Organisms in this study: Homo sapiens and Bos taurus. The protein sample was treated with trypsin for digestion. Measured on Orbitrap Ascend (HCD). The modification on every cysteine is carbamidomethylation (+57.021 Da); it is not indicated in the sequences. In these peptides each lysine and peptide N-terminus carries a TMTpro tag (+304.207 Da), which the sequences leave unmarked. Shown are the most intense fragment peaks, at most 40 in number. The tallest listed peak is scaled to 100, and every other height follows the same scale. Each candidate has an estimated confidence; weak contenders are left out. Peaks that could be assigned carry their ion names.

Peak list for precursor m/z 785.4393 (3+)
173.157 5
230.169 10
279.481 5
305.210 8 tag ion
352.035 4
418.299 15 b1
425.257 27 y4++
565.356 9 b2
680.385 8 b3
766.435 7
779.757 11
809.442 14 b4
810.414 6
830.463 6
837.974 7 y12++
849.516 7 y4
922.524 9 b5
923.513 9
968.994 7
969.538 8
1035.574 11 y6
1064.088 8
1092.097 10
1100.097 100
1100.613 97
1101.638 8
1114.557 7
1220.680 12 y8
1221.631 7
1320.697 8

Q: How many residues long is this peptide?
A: It has 15 residues.

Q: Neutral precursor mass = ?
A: 2353.296 Da = 3 × (m/z − 1.00728).

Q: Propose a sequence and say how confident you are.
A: IFDEILVNAADNKQR
Confidence in the match: near certain, 99%

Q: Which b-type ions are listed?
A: b1, b2, b3, b4 and b5.